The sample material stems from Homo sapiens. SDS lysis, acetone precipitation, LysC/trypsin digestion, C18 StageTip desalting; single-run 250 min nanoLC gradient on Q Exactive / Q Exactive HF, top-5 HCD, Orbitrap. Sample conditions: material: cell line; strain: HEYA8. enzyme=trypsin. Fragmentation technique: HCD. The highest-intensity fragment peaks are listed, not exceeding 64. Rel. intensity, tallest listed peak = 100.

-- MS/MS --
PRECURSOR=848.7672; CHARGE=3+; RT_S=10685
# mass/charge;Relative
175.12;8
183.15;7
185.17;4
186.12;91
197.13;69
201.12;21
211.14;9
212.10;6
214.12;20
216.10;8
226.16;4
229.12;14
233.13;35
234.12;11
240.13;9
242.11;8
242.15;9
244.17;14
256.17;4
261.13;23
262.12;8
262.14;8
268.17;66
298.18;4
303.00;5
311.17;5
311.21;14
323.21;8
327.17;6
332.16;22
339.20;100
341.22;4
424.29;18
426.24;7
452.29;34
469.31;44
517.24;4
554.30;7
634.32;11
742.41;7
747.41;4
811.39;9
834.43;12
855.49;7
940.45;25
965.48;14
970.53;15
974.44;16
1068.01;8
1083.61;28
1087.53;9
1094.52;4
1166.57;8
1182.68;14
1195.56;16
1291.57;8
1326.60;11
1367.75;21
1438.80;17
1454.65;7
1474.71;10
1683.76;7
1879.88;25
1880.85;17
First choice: NVPVAALPVTQQMTEMSISREDK
Reliability: confident, 99%
Chemical formula: C107H182N30O37S2; Share of listed intensity explained: 49%; Cleavages seen: 14 of 22; Residues whose order the peaks leave open: N1-V2, A5-L7, P8-V9, T10-Q11, S19-E21, D22-K23
Annotation: a2+ = 186.12 | b2+ = 214.12 | int. VAA = 242.15 | int. AAL = 256.17 | y2+ = 262.14 | int. PVA = 268.17 | int. PVT = 298.18 | b3+ = 311.17 | int. MSI = 332.16 | int. PVAA = 339.20 | int. PVTQ = 426.24 | int. PVAAL = 452.29 | int. PVTQQ = 554.30 | y5+ = 634.32 | y6+ = 747.41 | y7+ = 834.43 | y16++ = 940.45 | y8+ = 965.48 | y19++ = 1068.01 | y9+ = 1094.52 | y10+ = 1195.56 | y11+ = 1326.60 | y12+ = 1454.65 | y14+ = 1683.76 | y16+ = 1879.88